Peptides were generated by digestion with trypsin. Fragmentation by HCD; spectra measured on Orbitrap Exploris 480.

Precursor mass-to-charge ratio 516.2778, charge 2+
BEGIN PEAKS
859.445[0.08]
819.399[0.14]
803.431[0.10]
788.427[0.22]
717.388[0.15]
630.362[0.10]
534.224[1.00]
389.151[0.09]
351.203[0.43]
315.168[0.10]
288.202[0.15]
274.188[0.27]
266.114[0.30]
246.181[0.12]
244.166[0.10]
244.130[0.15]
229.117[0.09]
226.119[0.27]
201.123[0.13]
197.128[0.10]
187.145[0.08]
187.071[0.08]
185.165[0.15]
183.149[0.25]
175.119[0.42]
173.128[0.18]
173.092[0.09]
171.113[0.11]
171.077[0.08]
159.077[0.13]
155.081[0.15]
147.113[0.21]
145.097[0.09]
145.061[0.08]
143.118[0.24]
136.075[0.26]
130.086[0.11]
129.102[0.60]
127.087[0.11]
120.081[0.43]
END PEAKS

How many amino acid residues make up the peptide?
The peptide has 10 residues.

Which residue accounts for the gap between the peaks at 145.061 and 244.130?
Spacing 99.069 -> valine (V), residue mass 99.068.

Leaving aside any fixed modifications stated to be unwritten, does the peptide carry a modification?
Yes. Modification list: carbamylation on the N-terminus.

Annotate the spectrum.
175.119 = y(1), 274.188 = y(2), 630.362 = y(6), 717.388 = y(7), 788.427 = y(8), 145.061 = b(1), 244.130 = b(2), 315.168 = b(3), 226.119 = b(2)-H2O

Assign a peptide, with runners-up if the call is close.
1) [Carbamyl]-TVASGAIDVR, probability 90%

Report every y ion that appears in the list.
y1, y2, y6, y7 and y8.

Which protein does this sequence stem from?
DUF5672 domain-containing protein (SEPCBS119000_005382, A0ABP0DX99, Sporothrix epigloea), residues 118 to 127; number of other genes with the same peptide: 1.